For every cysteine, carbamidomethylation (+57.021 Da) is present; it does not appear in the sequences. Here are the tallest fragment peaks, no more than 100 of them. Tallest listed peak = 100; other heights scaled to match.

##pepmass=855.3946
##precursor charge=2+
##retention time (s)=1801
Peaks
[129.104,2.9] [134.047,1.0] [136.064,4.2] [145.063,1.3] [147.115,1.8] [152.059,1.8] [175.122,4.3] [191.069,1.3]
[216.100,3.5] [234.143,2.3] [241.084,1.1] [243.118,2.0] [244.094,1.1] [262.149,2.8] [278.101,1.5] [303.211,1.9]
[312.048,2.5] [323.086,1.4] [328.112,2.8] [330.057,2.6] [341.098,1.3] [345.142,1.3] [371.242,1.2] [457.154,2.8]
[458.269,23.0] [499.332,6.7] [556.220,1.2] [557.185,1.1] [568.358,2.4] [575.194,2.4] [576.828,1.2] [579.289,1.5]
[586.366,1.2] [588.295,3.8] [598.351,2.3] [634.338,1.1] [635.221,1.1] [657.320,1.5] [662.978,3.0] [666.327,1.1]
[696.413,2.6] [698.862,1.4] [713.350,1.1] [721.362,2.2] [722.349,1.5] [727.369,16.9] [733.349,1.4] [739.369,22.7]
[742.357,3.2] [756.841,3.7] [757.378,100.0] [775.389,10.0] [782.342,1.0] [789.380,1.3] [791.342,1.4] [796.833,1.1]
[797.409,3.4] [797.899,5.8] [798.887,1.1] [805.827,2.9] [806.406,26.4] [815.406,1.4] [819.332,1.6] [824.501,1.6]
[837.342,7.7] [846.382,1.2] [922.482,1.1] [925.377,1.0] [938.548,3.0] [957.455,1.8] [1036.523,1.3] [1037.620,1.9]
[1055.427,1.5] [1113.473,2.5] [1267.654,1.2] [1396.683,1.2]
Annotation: y1 at 147.115, b2 at 216.100, y2 at 303.211, b3-NH3 at 328.112, b3 at 345.142, y4 at 499.332, b5-H2O at 557.185, y5-H3PO4 at 568.358, b5 at 575.194, y10-H3PO4^2+ at 576.828, y11-H3PO4^2+ at 634.338, y5 at 666.327, y6-H3PO4 at 696.413, y12-H3PO4^2+ at 698.862, b13-H3PO4^2+ at 733.349, b13^2+ at 782.342, parent-H3PO4^2+ at 806.406, y7-H3PO4 at 824.501, parent-H2O^2+ at 846.382, y7 at 922.482, y8-H3PO4 at 938.548, y8 at 1036.523, y9-H3PO4 at 1037.620, b10-H3PO4 at 1113.473, y11-H3PO4 at 1267.654
Peptide candidates: {"TNEDDVNKQS[+79.9663]PVRK": 0.99}
Intensity explained: 21%
Observed mass: 1708.775 Da
Order not shown by the fragments: T1-N2, K8-Q9, P11-V12

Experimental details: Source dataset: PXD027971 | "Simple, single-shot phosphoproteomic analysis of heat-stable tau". The study's record names Macaca mulatta and Rattus norvegicus. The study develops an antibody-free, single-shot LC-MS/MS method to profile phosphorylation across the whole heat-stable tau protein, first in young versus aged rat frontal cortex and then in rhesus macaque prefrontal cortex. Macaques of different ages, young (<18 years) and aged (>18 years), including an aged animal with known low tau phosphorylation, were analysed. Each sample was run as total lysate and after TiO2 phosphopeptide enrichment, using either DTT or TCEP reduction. The proteins were cleaved with trypsin. The instrument used was Q Exactive.